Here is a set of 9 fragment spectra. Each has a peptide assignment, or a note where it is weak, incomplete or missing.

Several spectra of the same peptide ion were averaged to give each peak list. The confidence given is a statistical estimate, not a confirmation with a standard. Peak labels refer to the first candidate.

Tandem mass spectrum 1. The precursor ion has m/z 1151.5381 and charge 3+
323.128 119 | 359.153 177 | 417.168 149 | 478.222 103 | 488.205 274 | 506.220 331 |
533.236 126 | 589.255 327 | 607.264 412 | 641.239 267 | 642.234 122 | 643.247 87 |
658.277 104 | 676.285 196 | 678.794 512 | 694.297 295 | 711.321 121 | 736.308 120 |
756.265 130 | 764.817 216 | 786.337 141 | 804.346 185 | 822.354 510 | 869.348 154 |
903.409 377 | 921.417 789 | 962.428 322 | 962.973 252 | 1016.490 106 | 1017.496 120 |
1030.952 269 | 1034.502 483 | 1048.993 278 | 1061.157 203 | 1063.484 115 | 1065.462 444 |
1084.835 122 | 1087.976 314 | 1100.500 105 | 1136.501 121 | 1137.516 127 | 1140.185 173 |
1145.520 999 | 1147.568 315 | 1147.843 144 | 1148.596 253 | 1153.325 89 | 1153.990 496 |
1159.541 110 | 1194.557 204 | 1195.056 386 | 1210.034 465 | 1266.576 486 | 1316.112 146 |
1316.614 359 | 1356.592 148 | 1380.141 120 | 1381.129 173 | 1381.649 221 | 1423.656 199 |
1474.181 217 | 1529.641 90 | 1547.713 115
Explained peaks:
| m/z | ion |
|---|---|
| 641.239 | y5 |
| 756.265 | y6 +D |
| 869.348 | y7 +L |
| 1065.462 | y9 +PV |
| 533.236 | y9²⁺ |
| 1136.501 | y10 +A |
| 1356.592 | y12 +GY |
| 678.794 | y12²⁺ |
| 736.308 | y13²⁺ +N[Deamidated] |
| 764.817 | y14²⁺ +G |
| 962.428 | y18²⁺ |
| 1030.952 | y19²⁺ +H |
| 1087.976 | y20²⁺ +N |
| 1210.034 | y22²⁺ +IM |
| 1266.576 | y23²⁺ +I |
| 1316.112 | y24²⁺ +V |
| 1380.141 | y25²⁺ +Q |
| 1423.656 | y26²⁺ +S |
| 1474.181 | y27²⁺ +T |
| 1547.713 | y28²⁺ +F |
| 1061.157 | y29³⁺ +S |
| 1084.835 | y30³⁺ +A |
| 359.153 | b4 |
| 506.220 | b5 +F |
| 607.264 | b6 +T |
| 694.297 | b7 +S |
| 822.354 | b8 +Q |
| 921.417 | b9 +V |
| 1034.502 | b10 +I |
| 962.973 | b18²⁺ |
| 1048.993 | b20²⁺ +GN[Deamidated] |
| 1194.557 | b23²⁺ +GYA |
| 488.205 | b5-H2O |
| 589.255 | b6-H2O |
| 676.285 | b7-H2O |
| 804.346 | b8-H2O |
| 903.409 | b9-H2O |
| 1016.490 | b10-H2O |
| 478.222 | a5 |
| 1145.520 | p-H2O³⁺ |
| 642.234 | y5 iso1 |
| 643.247 | y5 iso2 |
| 1017.496 | b10-H2O iso1 |
| 1137.516 | y10 iso1 |
| 1195.056 | b23²⁺ iso1 |
| 1316.614 | y24²⁺ iso1 |
Peptide: EAASFTSQVIIMNHPGQIGN[Deamidated]GYAPVLDC[Carbamidomethyl]HTSH
Confidence: almost certain, 99%
Could also be: n/a

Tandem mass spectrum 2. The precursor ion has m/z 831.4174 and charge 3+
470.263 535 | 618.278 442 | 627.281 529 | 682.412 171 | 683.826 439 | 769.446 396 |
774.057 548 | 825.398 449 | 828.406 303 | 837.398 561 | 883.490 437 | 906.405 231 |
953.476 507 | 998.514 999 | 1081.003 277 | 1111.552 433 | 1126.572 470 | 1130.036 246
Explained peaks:
| m/z | ion |
|---|---|
| 470.263 | y4 |
| 682.412 | y6 +LV |
| 769.446 | y7 +S |
| 883.490 | y8 +N |
| 998.514 | y9 +D |
| 1126.572 | y10 +Q |
| 828.406 | y16²⁺ |
| 953.476 | y18²⁺ +HI |
| 774.057 | y22³⁺ |
| 837.398 | b8 |
| 627.281 | b13²⁺ |
| 683.826 | b14²⁺ +I |
| 1130.036 | b22²⁺ |
| 618.278 | b13-H2O²⁺ |
| 825.398 | p-H2O³⁺ |
Peptide: GDVN[Deamidated]SIHIGSGTNIQDNSLVHVSK
Confidence: highly likely, 90%
Could also be: n/a

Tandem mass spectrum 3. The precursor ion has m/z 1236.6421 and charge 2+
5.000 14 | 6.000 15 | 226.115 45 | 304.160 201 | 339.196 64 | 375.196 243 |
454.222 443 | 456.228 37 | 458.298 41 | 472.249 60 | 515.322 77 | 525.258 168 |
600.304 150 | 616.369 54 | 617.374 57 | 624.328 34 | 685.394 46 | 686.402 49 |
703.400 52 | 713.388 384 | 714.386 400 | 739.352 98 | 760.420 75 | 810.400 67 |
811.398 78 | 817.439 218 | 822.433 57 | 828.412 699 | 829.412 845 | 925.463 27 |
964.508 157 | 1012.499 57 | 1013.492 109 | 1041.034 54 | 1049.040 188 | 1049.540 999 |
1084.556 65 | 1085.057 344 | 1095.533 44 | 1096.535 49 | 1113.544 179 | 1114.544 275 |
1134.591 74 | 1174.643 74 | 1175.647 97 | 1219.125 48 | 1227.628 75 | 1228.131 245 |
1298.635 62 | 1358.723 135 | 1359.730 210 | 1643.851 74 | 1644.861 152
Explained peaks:
| m/z | ion |
|---|---|
| 458.298 | y4 |
| 515.322 | y5 +G |
| 616.369 | y6 +T |
| 703.400 | y7 +S |
| 760.420 | y8 +G |
| 817.439 | y9 +G |
| 964.508 | y10 +F |
| 1174.643 | y12 +PI |
| 1358.723 | y14 +PS |
| 1643.851 | y17 +PST |
| 822.433 | y17²⁺ |
| 1049.540 | y21²⁺ |
| 1085.057 | y22²⁺ +A |
| 1134.591 | y23²⁺ +V |
| 304.160 | b3 +GFV |
| 375.196 | b4 +A |
| 472.249 | b5 +P |
| 714.386 | b7 +Q[Deamidated]L |
| 829.412 | b8 +D |
| 1013.492 | b10 +PS |
| 1114.544 | b11 +T |
| 1298.635 | b13 +PS |
| 685.394 | y7-H2O |
| 1041.034 | y21-NH3²⁺ |
| 811.398 | b8-H2O |
| 1096.535 | b11-H2O |
| 1227.628 | p-H2O²⁺ |
| 1228.131 | p-NH3²⁺ |
| 1175.647 | y12 iso1 |
| 1359.730 | y14 iso1 |
Peptide: GFVAPQ[Deamidated]LDPSTPSPIFGGSTGGLLR
Confidence: almost certain, 99%
Could also be: n/a

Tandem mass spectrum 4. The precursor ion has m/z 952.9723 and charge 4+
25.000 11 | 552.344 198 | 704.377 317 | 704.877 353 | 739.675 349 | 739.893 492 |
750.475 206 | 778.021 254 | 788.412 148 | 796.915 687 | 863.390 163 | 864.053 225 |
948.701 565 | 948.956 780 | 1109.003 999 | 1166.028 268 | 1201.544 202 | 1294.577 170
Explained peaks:
| m/z | ion |
|---|---|
| 1109.003 | y19²⁺ |
| 739.675 | y19³⁺ |
| 1166.028 | y20²⁺ +N |
| 1201.544 | y21²⁺ +A |
| 1294.577 | y23²⁺ +GE |
| 863.390 | y23³⁺ |
| 552.344 | b6 |
| 750.475 | b8 +VV |
| 704.377 | b14²⁺ |
| 739.893 | b15²⁺ +A |
| 796.915 | b16²⁺ +N |
| 948.701 | p-NH3⁴⁺ |
| 704.877 | b14²⁺ iso1 |
| 948.956 | p-NH3⁴⁺ iso1 |
Peptide: GKPVAVVVLDGWGEANPDQYN[Deamidated]C[Carbamidomethyl]IHVAQTPVMDSLK
Confidence: less likely, 30%
Could also be: GKPVAVVVLDGWGEANPDQYNC[Carbamidomethyl]IHVAQ[Deamidated]TPVMDSLK (less likely, 15%); GKPVAVVVLDGWGEANPDQ[Deamidated]YNC[Carbamidomethyl]IHVAQTPVMDSLK (less likely, 10%)

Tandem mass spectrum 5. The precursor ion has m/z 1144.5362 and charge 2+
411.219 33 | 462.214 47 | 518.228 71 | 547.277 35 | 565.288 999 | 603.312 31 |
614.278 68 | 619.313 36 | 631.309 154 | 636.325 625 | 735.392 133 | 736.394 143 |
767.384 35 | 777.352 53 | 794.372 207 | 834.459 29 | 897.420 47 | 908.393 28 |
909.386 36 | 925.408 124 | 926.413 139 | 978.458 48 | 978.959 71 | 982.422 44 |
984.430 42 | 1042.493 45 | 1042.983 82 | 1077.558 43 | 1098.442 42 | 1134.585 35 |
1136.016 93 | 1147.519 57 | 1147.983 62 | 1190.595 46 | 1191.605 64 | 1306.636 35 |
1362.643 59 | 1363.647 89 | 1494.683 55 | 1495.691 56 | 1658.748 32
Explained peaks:
| m/z | ion |
|---|---|
| 411.219 | y3 +YTK |
| 565.288 | y5 +PG |
| 636.325 | y6 +A |
| 735.392 | y7 +V |
| 834.459 | y8 +V |
| 1077.558 | y11 +GAN[Deamidated] |
| 1134.585 | y12 +G |
| 1191.605 | y13 +G |
| 1306.636 | y14 +N[Deamidated] |
| 1363.647 | y15 +G |
| 1494.683 | y16 +M |
| 978.458 | y20²⁺ |
| 1042.493 | y21²⁺ +Q |
| 518.228 | b5 |
| 631.309 | b6 +L |
| 794.372 | b7 +Y |
| 925.408 | b8 +M |
| 982.422 | b9 +G |
| 547.277 | y5-H2O |
| 619.313 | y6-NH3 |
| 614.278 | b6-NH3 |
| 777.352 | b7-NH3 |
| 908.393 | b8-NH3 |
| 603.312 | a6 |
| 897.420 | a8 |
| 1136.016 | p-NH3²⁺ |
| 926.413 | b8 iso1 |
| 978.959 | y20²⁺ iso1 |
| 1042.983 | y21²⁺ iso1 |
| 1495.691 | y16 iso1 |
Peptide: GFQQGLYMGN[Deamidated]GGGAN[Deamidated]VVAPGYTK
Confidence: almost certain, 99%
Could also be: n/a

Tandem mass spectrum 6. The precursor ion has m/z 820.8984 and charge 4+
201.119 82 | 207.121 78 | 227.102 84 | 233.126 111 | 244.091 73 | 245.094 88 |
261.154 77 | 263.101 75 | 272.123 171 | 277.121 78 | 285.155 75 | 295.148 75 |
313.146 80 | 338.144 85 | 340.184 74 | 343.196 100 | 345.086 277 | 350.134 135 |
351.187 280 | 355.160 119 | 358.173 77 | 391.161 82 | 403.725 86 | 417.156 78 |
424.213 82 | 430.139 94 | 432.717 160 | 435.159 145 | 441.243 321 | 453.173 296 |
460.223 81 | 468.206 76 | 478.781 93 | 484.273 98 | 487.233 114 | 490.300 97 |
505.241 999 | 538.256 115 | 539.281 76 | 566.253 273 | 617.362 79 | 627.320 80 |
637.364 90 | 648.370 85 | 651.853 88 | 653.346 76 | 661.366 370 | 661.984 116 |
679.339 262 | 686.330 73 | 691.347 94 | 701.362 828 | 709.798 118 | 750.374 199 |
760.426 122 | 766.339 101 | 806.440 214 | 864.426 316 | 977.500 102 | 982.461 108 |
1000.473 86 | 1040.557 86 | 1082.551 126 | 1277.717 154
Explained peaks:
| m/z | ion |
|---|---|
| 261.154 | y2 +NK |
| 505.241 | y4 +PM[Oxidation] |
| 701.362 | y6 +PV |
| 351.187 | y6²⁺ |
| 864.426 | y7 +Y |
| 432.717 | y7²⁺ |
| 977.500 | y8 +I |
| 338.144 | b3 +EAH |
| 453.173 | b4 +D |
| 566.253 | b5 +I |
| 679.339 | b6 +I |
| 750.374 | b7 +A |
| 1000.473 | b9 +YS |
| 391.161 | y3-NH3 |
| 441.243 | y4-CH4SO |
| 487.233 | y4-H2O |
| 637.364 | y6-CH4SO |
| 435.159 | b4-H2O |
| 982.461 | b9-H2O |
| 538.256 | a5 |
| 244.091 | int. DQ |
| 245.094 | int. PM[Oxidation] |
| 263.101 | int. FD |
| 272.123 | int. GVN[Deamidated] |
| 285.155 | int. QGV |
| 350.134 | int. SFD |
| 417.156 | int. DTAE |
Peptide: EAHDIIAYSFDQGVN[Deamidated]ILDTAEIYPVPM[Oxidation]NK
Confidence: more likely than not, 65%
Could also be: EAHDIIAYSFDQ[Deamidated]GVNILDTAEIYPVPM[Oxidation]NK (less likely, 20%)

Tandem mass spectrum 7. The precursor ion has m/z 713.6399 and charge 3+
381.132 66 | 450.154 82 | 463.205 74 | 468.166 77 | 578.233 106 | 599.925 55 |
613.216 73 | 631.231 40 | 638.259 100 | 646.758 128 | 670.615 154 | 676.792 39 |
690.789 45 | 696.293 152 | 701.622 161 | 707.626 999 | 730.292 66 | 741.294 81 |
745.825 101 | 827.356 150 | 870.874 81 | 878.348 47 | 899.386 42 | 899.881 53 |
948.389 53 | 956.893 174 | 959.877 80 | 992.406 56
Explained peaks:
| m/z | ion |
|---|---|
| 463.205 | y5 |
| 578.233 | y6 +D |
| 741.294 | y7 +Y |
| 878.348 | y8 +H |
| 646.758 | y11²⁺ +HYN |
| 696.293 | y12²⁺ +V |
| 745.825 | y13²⁺ +V |
| 827.356 | y14²⁺ +Y |
| 870.874 | y15²⁺ +S |
| 899.386 | y16²⁺ +G |
| 599.925 | y16³⁺ |
| 956.893 | y17²⁺ +N[Deamidated] |
| 638.259 | y17³⁺ |
| 670.615 | y18³⁺ +P |
| 948.389 | y17-NH3²⁺ |
| 381.132 | b4-H2O |
| 468.166 | b5-H2O |
| 631.231 | b6-H2O |
| 730.292 | b7-H2O |
| 690.789 | b12-H2O²⁺ |
| 707.626 | p-H2O³⁺ |
| 899.881 | y16²⁺ iso1 |
Peptide: EPN[Deamidated]GSYVVHYNHYDGSN[Deamidated]GK
Confidence: almost certain, 99%
Could also be: n/a

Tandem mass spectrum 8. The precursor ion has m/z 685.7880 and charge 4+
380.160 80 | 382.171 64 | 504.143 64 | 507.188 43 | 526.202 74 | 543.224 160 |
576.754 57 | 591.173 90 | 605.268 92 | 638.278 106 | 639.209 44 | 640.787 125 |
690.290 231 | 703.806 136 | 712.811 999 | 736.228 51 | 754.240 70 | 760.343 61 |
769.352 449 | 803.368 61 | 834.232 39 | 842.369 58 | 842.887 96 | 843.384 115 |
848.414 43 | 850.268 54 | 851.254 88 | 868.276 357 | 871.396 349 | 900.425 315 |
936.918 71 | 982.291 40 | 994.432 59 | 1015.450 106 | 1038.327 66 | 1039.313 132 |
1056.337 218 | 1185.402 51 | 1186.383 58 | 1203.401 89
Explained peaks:
| m/z | ion |
|---|---|
| 380.160 | y3 +SHH |
| 543.224 | y4 +Y |
| 690.290 | y5 +F |
| 803.368 | y6 +L |
| 900.425 | y7 +P |
| 1015.450 | y8 +D |
| 576.754 | y9²⁺ +H |
| 605.268 | y10²⁺ +G |
| 640.787 | y11²⁺ +A |
| 712.811 | y13²⁺ +GS |
| 769.352 | y14²⁺ +L |
| 842.887 | y15²⁺ +F |
| 871.396 | y16²⁺ +G |
| 936.918 | y17²⁺ +M |
| 994.432 | y18²⁺ +D |
| 639.209 | b6 |
| 868.276 | b8 +ND |
| 1056.337 | b10 +MG |
| 1203.401 | b11 +F |
| 703.806 | y13-H2O²⁺ |
| 760.343 | y14-H2O²⁺ |
| 736.228 | b7-NH3 |
| 850.268 | b8-H2O |
| 851.254 | b8-NH3 |
| 982.291 | b9-NH3 |
| 1038.327 | b10-H2O |
| 1039.313 | b10-NH3 |
| 1185.402 | b11-H2O |
| 1186.383 | b11-NH3 |
| 504.143 | int. C[Carbamidomethyl]NND |
| 843.384 | y15²⁺ iso1 |
Peptide: GGYSC[Carbamidomethyl]NNDMGFLGSAGHDPLFYSHH
Confidence: almost certain, 99%
Could also be: n/a

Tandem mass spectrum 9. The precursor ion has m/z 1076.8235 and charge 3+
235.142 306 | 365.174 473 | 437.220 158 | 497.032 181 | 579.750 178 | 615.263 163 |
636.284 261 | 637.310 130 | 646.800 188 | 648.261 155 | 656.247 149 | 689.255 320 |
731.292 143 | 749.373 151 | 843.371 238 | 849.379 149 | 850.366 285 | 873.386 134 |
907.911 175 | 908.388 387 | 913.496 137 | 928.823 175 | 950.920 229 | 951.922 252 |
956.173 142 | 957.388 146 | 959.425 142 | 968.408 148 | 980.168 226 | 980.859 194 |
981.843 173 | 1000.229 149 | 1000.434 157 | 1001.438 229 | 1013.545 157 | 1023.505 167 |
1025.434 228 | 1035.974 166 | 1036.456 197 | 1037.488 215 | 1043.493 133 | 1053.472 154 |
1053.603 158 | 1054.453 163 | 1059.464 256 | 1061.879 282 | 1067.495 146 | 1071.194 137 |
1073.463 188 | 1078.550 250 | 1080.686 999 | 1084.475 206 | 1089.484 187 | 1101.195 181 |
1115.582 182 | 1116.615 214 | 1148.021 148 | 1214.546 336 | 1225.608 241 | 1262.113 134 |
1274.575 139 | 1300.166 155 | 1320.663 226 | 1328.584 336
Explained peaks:
| m/z | ion |
|---|---|
| 365.174 | y3 +MSK |
| 636.284 | y6 +AEA |
| 749.373 | y7 +I |
| 843.371 | y15²⁺ |
| 950.920 | y18²⁺ +SAG |
| 1000.434 | y19²⁺ +V |
| 1035.974 | y20²⁺ +A |
| 689.255 | b6 |
| 873.386 | b8 +LA |
| 1328.584 | b13 |
| 1262.113 | y25-NH3²⁺ |
Peptide: EVEDSELADVAAVSAGNN[Deamidated]YEIGNMIAEAMSK
Confidence: less likely, 35%
Could also be: EVEDSELADVAAVSAGN[Deamidated]NYEIGNMIAEAMSK (less likely, 35%); EVEDSELADVAAVSAGNNYEIGN[Deamidated]MIAEAMSK (less likely, 20%)

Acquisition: The sample originates from Zea mays. Frag. method: CID.